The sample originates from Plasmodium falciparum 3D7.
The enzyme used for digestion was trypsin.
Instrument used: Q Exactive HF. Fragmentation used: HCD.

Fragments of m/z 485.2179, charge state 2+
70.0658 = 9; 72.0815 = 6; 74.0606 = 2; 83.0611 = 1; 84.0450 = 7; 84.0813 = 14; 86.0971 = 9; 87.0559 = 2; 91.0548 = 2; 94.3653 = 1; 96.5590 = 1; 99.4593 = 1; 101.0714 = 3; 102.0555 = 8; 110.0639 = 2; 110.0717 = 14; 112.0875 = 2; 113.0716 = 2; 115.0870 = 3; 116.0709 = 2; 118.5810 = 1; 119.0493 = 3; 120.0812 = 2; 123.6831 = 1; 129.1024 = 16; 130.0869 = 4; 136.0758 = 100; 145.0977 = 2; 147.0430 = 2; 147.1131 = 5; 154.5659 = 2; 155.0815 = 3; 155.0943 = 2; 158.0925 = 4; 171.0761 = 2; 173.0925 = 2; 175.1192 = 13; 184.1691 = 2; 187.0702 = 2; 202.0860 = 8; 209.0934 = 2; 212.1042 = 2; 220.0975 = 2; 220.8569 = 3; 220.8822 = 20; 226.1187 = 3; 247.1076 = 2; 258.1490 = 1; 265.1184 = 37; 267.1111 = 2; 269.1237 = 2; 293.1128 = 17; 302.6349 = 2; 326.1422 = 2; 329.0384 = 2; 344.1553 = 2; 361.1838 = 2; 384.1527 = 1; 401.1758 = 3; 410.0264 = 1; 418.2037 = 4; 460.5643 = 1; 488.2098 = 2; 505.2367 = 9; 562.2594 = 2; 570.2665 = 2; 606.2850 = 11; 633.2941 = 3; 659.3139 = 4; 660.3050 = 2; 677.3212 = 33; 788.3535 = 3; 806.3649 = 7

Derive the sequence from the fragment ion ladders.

Since the precursor at m/z 485.2179 has charge 2+, its neutral mass is 968.421 Da.

The y series goes from the C-terminus, and its starting value is water plus a proton (19.018):
y1 175.1192: +156.1014 = R
y? 361.1838: +186.0646 = possibly W, or A + D, or E + G
y? 418.2037: +57.0199 = G
y? 505.2367: +87.0330 = S
y? 606.2850: +101.0483 = T
y? 677.3212: +71.0362 = A
y? 806.3649: +129.0437 = E
From the final y ion to the full peptide (MH+): 163.06 = Y

These steps get as far as YEATSG[gap 186.0646]R, leaving the gaps open.

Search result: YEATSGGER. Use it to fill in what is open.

186.0646 Da is GE, whose residues add up to 186.064.
Calculated mass 968.420 Da; observed 968.421 Da.

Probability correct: 0.99
Assignments: 136.0758 -> immonium Y, 265.1184 -> a2, 677.3212 -> y7, 293.1128 -> b2, 175.1192 -> y1, 606.2850 -> y6, 505.2367 -> y5, 102.0555 -> immonium E, 806.3649 -> y8, 84.0450 -> immonium E-H2O, 418.2037 -> y4, 659.3139 -> y7-H2O, 158.0925 -> y1-NH3, 401.1758 -> y4-NH3, 788.3535 -> y8-H2O, 155.0815 -> int(AT-H2O), 187.0702 -> int(GE), 74.0606 -> immonium T, 112.0875 -> immonium R-NH3, 173.0925 -> int(AT), 488.2098 -> y5-NH3, 361.1838 -> y3, 344.1553 -> y3-NH3, 145.0977 -> int(AT-CO)